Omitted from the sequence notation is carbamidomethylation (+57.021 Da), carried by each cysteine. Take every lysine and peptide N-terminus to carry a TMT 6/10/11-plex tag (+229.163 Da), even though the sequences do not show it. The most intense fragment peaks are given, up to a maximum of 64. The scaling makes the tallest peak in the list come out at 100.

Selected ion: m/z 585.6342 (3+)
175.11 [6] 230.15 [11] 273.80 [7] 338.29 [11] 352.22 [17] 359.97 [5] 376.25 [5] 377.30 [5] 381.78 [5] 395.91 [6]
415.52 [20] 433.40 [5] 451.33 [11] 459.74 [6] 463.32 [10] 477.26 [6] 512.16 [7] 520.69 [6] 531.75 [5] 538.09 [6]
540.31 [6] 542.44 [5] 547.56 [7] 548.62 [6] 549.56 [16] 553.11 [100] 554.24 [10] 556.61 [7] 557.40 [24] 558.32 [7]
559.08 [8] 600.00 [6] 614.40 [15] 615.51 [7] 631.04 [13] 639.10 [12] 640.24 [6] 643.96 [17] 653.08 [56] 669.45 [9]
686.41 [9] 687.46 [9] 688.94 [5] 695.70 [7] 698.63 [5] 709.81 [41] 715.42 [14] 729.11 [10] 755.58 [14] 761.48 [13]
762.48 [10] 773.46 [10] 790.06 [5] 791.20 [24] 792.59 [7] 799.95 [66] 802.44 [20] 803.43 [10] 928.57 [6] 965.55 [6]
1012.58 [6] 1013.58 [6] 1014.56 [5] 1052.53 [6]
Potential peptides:
1) SRTESYSTYIYR 99%
Modifications: only the fixed ones; Precursor mass error: -1.7 ppm; Intensity explained: 41%; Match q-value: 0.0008
Peak annotations: 175.11: y1, 338.29: y2, 352.22: b4^2, 395.91: b5^2, 433.40: y3-H2O, 451.33: y3, 477.26: b6^2, 557.40: b3-NH3, 558.32: b3-NH3+i, 614.40: y4, 615.51: y4+i, 643.96: b9-H2O^2, 653.08: b9^2, 686.41: b4-NH3, 709.81: b10^2, 715.42: y5, 773.46: b5-NH3, 791.20: b11^2, 802.44: y6, 803.43: y6+i, 965.55: y7, 1052.53: y8

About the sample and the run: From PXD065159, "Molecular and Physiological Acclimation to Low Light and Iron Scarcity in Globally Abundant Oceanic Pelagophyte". Sample organism: Pelagomonas calceolata. The study examines how the marine pelagophyte Pelagomonas calceolata acclimates to combined iron and light limitation. Cultures grown at high or low light and iron replete, deplete, or iron-resupplied were sampled at day and night for TMT-labelled proteomics, pooled into five TMT 10-plex sets with internal reference channels and fractionated by high-pH chromatography. Recorded for this sample: strain: CCMP1756; material: cells; medium: Aquil synthetic seawater; mixed conditions: iron replete, deplete and resupply at high and low light, day and night, plus pooled reference; fraction: 9. Cleaved with trypsin. Acquisition: CID on LTQ Orbitrap Velos. Low-resolution MS/MS; allow 0.5 m/z on fragment masses.